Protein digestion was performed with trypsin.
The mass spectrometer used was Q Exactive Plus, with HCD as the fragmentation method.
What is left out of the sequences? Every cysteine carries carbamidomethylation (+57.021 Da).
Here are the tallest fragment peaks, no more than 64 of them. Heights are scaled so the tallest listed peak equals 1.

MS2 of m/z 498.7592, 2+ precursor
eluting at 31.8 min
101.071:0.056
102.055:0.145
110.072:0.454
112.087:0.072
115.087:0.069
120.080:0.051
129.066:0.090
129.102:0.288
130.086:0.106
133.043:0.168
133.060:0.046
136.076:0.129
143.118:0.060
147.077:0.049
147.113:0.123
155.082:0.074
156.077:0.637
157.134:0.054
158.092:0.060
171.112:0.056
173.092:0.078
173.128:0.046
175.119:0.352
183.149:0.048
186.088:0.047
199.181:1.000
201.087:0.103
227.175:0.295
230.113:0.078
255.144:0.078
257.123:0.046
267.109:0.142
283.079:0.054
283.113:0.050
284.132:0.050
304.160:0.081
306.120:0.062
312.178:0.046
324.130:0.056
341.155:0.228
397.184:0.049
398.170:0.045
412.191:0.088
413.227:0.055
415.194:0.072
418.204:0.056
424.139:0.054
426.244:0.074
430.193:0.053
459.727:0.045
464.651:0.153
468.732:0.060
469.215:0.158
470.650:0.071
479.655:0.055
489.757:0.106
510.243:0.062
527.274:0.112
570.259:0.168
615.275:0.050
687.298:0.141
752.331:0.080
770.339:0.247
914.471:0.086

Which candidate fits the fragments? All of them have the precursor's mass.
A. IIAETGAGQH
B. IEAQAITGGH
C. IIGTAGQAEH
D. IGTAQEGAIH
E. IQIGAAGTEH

Selected: A, IIAETGAGQH.

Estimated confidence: 0.99
Assignments: 199.181: a2; 156.077: y1; 110.072: H immonium; 227.175: b2; 770.339: y8; 341.155: y3; 570.259: y6; 469.215: y5; 102.055: E immonium; 267.109: y2-NH3; 489.757: parent-H2O²⁺; 201.087: internal AE; 129.066: internal GA; 412.191: y4; 752.331: y8-H2O; 173.092: internal AE-CO; 230.113: internal TGA; 158.092: internal GQ-CO; 324.130: y3-NH3; 101.071: Q immonium; 284.132: y2; 186.088: internal GQ; 257.123: internal AGQ